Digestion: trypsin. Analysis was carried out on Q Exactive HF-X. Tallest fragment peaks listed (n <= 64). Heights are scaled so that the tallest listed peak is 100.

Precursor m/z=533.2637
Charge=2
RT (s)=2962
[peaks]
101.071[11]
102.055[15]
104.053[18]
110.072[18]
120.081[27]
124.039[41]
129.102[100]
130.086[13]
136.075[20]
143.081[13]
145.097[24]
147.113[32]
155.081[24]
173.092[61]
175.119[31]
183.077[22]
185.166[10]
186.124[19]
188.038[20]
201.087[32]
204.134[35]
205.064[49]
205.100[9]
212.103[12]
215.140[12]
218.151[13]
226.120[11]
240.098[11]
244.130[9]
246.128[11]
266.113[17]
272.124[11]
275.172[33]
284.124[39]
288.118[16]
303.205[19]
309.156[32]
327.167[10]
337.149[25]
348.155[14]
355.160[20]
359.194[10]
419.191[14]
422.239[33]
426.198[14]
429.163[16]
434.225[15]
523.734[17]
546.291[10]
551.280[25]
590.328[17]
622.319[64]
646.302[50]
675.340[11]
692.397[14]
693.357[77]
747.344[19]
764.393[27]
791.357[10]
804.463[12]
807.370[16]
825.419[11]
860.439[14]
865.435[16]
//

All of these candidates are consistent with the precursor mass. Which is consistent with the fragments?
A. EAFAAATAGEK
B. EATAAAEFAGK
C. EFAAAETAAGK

The peptide is EATAAAEFAGK (B). The b and y ion matches total 5 for A, 11 for B and 6 for C.

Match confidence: confident
Fragment assignments:
147.113 → y1
204.134 → y2
275.172 → y3
422.239 → y4
551.280 → y5
622.319 → y6
693.357 → y7
764.393 → y8
865.435 → y9
201.087 → b2
791.357 → b8
129.102 → y1-H2O
130.086 → y1-NH3
186.124 → y2-H2O
675.340 → y7-H2O
183.077 → b2-H2O
284.124 → b3-H2O
355.160 → b4-H2O
426.198 → b5-H2O
102.055 → a1
173.092 → a2
143.081 → int(AA)
226.120 → int(ATA-H2O)
244.130 → int(ATA)
272.124 → int(AAE)
348.155 → int(AEF)
419.191 → int(AAEF)
120.081 → F immonium